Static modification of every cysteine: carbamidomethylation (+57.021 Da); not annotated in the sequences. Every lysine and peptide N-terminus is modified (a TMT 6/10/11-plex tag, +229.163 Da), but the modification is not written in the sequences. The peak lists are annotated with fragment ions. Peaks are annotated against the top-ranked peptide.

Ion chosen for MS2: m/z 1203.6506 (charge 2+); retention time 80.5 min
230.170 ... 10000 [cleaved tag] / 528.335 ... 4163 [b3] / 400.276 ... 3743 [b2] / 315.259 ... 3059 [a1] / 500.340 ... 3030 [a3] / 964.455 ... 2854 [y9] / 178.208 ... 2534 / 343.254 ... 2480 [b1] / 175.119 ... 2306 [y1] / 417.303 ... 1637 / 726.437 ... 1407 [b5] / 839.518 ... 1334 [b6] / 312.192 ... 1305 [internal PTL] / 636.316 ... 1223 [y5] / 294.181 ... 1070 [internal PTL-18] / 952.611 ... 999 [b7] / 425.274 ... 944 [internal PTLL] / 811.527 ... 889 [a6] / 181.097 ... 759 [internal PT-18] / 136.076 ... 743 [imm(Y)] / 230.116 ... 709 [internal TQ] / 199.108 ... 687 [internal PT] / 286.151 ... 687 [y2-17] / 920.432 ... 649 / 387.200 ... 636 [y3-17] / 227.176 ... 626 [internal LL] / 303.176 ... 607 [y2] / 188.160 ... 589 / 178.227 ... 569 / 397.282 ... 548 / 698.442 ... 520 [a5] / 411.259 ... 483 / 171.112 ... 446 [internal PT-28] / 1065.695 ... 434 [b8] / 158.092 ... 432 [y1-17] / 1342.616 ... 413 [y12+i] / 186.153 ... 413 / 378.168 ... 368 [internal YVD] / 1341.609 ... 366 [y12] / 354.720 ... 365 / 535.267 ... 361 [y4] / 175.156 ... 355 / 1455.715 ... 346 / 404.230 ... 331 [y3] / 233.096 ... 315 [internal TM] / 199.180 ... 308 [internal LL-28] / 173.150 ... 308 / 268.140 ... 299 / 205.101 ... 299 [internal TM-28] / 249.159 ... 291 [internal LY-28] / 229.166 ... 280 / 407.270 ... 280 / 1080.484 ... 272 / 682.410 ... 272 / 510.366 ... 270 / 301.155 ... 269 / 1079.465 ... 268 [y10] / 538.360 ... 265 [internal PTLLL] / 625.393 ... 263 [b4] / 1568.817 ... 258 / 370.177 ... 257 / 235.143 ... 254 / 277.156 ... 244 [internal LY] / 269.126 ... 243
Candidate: IGQPTLLLYVDAGAETMTQR 99%
Modifications: only the fixed ones
Theoretical neutral mass: 2405.2827 Da
Intensity explained: 82%
Cleavages seen: 15 of 19
Organism: Mus musculus
Measured neutral mass: 2405.287 Da
Stretches of unproven order: Y9-V10, A12-E15

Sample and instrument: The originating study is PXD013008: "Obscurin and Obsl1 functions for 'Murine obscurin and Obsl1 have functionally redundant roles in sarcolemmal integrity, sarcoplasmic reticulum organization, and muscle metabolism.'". The sample was prepared from Mus musculus. Recorded for this sample: run type: fraction series; material: soleus muscle. Cleaved with trypsin. These are HCD spectra acquired on LTQ Orbitrap Elite.